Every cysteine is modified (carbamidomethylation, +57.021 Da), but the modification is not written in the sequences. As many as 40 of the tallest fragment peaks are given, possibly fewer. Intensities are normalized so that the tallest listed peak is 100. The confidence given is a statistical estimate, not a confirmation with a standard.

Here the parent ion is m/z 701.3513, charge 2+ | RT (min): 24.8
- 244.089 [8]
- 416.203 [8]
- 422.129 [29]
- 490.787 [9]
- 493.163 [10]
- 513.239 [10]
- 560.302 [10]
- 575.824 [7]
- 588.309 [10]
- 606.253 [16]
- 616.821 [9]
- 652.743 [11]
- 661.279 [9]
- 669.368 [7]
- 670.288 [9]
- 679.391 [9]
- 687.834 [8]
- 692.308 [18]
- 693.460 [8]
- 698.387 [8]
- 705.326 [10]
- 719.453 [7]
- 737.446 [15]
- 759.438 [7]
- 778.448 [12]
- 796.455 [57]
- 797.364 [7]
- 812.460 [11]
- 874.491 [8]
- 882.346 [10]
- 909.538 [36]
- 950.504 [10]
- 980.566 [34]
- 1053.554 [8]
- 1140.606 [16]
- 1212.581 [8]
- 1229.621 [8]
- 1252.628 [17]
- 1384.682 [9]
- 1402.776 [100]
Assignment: TADKPLAVIACEN
Confidence: 99%
Close rivals: nothing close
Formula: C59H100N16O21S | Calculated monoisotopic mass: 1400.6970 Da | Error: -6.4 ppm | Matched intensity: 45% | Bond coverage: 6 of 12 | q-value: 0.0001 | Species: Periconia digitata
Fragment matches:
- 244.089 [8] "y(2)-H2O"
- 416.203 [8] "unknown"
- 422.129 [29] "y(3)"
- 490.787 [9] "b(10) 2+"
- 493.163 [10] "y(4)"
- 513.239 [10] "unknown"
- 560.302 [10] "unknown"
- 575.824 [7] "unknown"
- 588.309 [10] "unknown"
- 606.253 [16] "y(5)"
- 616.821 [9] "unknown"
- 652.743 [11] "unknown"
- 661.279 [9] "unknown"
- 669.368 [7] "unknown"
- 670.288 [9] "unknown"
- 679.391 [9] "unknown"
- 687.834 [8] "unknown"
- 692.308 [18] "unknown"
- 693.460 [8] "unknown"
- 698.387 [8] "unknown"
- 705.326 [10] "y(6)"
- 719.453 [7] "unknown"
- 737.446 [15] "unknown"
- 759.438 [7] "unknown"
- 778.448 [12] "b(8)-H2O"
- 796.455 [57] "b(8)"
- 797.364 [7] "unknown"
- 812.460 [11] "unknown"
- 874.491 [8] "unknown"
- 882.346 [10] "unknown"
- 909.538 [36] "b(9)"
- 950.504 [10] "unknown"
- 980.566 [34] "b(10)"
- 1053.554 [8] "unknown"
- 1140.606 [16] "b(11)"
- 1212.581 [8] "y(11)-NH3"
- 1229.621 [8] "y(11)"
- 1252.628 [17] "b(12)-NH3"
- 1384.682 [9] "unknown"
- 1402.776 [100] "unknown"

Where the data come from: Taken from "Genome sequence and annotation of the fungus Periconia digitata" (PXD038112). The analysed material came from Periconia digitata. Sample details: strain: Y3 (CNCM I-4278); material: mycelium. enzyme=trypsin. Measured on timsTOF Pro.